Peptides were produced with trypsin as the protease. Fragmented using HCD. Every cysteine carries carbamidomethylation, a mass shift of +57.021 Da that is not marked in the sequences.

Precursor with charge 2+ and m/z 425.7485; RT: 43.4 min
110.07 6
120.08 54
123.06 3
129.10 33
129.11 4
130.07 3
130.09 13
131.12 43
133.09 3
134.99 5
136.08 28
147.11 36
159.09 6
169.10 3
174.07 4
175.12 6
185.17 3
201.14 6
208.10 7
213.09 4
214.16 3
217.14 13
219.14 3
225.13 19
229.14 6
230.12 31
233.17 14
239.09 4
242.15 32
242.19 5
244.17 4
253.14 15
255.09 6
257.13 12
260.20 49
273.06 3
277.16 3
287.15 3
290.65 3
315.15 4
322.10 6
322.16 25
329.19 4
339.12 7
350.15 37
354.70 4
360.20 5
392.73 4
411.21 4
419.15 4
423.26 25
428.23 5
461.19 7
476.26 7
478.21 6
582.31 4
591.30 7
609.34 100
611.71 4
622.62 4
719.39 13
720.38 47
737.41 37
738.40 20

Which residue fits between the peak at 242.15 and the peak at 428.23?
The gap comes to 186.08. The residue that fits is tryptophan (W), residue mass 186.08.

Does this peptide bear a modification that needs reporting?
No modifications to list.

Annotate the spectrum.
{"129.10": "y1-H2O", "130.09": "y1-NH3", "136.08": "imm Y", "147.11": "y1", "159.09": "imm W", "214.16": "a2", "225.13": "b2-NH3", "242.15": "b2", "242.19": "y2-H2O", "260.20": "y2", "277.16": "int YL", "287.15": "int QW-CO", "315.15": "int QW", "322.16": "int WY-CO", "350.15": "int WY", "411.21": "b3-NH3", "423.26": "y3", "428.23": "b3", "478.21": "int QWY", "591.30": "b4", "609.34": "y4", "720.38": "y5-NH3", "737.41": "y5"}

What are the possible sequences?
LQWYLK
Match confidence: 99%
Other contenders: none found

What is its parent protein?
Carnitine O-palmitoyltransferase 1, liver isoform (CPT1A, P50416), residues 217 to 222.

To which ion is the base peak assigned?
m/z 609.34 is identified as y4, representing the last 4 residues (WYLK), charge 1+.

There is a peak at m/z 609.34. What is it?
The peak at m/z 609.34 is y4: the last 4 residues (WYLK), charge 1+.

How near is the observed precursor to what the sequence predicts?
The computed m/z is 425.7447; the error is therefore +8.9 ppm.